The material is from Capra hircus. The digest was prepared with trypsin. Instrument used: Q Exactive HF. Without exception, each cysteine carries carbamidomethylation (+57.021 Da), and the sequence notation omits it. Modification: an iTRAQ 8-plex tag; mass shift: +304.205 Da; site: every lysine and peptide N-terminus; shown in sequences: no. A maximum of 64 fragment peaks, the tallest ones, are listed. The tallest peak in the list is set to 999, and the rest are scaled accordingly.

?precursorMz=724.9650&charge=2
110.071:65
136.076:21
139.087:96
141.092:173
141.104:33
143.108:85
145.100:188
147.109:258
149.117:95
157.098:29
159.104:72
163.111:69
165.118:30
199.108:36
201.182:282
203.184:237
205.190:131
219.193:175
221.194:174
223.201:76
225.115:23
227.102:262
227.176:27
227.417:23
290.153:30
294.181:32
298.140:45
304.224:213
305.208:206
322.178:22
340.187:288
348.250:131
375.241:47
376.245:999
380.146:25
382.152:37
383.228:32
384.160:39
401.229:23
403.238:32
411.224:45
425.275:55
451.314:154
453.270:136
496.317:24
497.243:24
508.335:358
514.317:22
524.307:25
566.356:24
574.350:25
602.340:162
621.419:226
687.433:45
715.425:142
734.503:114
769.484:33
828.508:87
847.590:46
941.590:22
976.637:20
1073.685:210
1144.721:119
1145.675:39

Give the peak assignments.
451.314 y(1)
508.335 y(2)
621.419 y(3)
734.503 y(4)
847.590 y(5)
976.637 y(6)
1073.685 y(7)
376.245 b(1)
602.340 b(3)
715.425 b(4)
828.508 b(5)
941.590 b(6)
348.250 a(1)
574.350 a(3)
687.433 a(4)
340.187 internal-PEI
453.270 internal-PEII
305.208 intact tag

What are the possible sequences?
APEIIIGK
Reliability: very strong, 99%
Next best: none found